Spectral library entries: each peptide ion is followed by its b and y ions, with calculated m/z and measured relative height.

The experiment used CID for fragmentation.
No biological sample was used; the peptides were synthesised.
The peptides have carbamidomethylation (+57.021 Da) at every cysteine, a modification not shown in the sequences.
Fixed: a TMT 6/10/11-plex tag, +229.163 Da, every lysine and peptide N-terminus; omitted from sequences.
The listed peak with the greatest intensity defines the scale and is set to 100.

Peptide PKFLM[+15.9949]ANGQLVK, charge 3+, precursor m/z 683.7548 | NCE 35
376.276 62 "y1+";
416.278 25 "b3++";
472.820 50 "b4++";
475.344 88 "y2+";
546.338 25 "b5++";
581.857 25 "b6++";
588.428 62 "y3+";
638.878 75 "b7++";
667.389 25 "b8++";
716.487 12 "y4+";
731.418 100 "b9++";
773.508 50 "y5+";
787.960 88 "b10++";
837.494 50 "b11++";
887.551 12 "y6+";
958.588 12 "y7+"

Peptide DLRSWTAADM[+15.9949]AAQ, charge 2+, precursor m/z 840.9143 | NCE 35
345.197 14 "b1+";
494.774 1 "b6++";
530.293 2 "b7++";
565.811 4 "b8++";
614.382 5 "b3+";
623.325 100 "b9++";
696.843 15 "b10++";
701.414 2 "b4+";
732.361 23 "b11++";
767.880 37 "b12++";
794.335 1 "y8+";
887.494 2 "b5+";
988.541 3 "b6+";
1059.578 3 "b7+";
1130.616 5 "b8+";
1245.642 9 "b9+";
1336.631 9 "y12+"

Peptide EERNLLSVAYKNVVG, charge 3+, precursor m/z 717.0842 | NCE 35
322.682 14 "b3++";
359.213 21 "b1+";
379.703 21 "b4++";
436.245 21 "b5++";
488.255 21 "b2+";
492.787 36 "b6++";
536.303 57 "b7++";
585.838 50 "b8++";
621.356 100 "b9++";
644.357 29 "b3+";
696.427 43 "y11++";
702.888 29 "b10++";
745.477 36 "y5+";
831.499 36 "y13++";
871.484 7 "b5+";
881.517 57 "b11++";
896.020 43 "y14++";
908.540 57 "y6+";
938.538 71 "b12++";
979.577 71 "y7+";
984.568 14 "b6+";
988.073 57 "b13++";
1071.600 21 "b7+";
1078.646 14 "y8+";
1165.678 14 "y9+";
1170.668 14 "b8+";
1241.705 14 "b9+";
1278.762 7 "y10+"

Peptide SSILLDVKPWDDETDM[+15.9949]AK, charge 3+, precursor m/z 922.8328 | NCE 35
376.276 33 "y1+";
447.313 7 "y2+";
517.318 7 "b3+";
594.348 20 "y3+";
630.402 13 "b4+";
657.924 100 "b8++";
743.486 20 "b5+";
799.490 20 "b10++";
857.003 67 "b11++";
858.513 100 "b6+";
905.458 53 "y11++";
914.516 40 "b12++";
939.465 13 "y6+";
954.992 53 "y12++";
957.582 7 "b7+";
979.038 13 "b13++";
1029.562 7 "b14++";
1054.492 20 "y7+";
1087.075 40 "b15++";
1125.590 7 "y15++";
1160.593 7 "b16++";
1196.111 13 "b17++";
1314.840 13 "b8+";
1452.651 27 "y10+"

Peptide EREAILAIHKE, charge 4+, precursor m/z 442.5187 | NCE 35
258.161 3 "b2++";
321.692 23 "y3++";
322.682 4 "b3++";
358.200 2 "b4++";
359.213 2 "b1+";
378.234 2 "y4++";
413.753 3 "y5++";
414.742 2 "b5++";
421.585 35 "b9+++";
470.295 10 "y6++";
471.285 15 "b6++";
505.318 37 "y2+";
506.803 84 "b7++";
515.314 16 "b2+";
526.837 4 "y7++";
540.671 2 "b10+++";
562.355 3 "y8++";
563.345 100 "b8++";
626.877 4 "y9++";
631.875 1 "b9++";
642.377 8 "y3+";
755.461 1 "y4+";
1012.599 4 "b7+"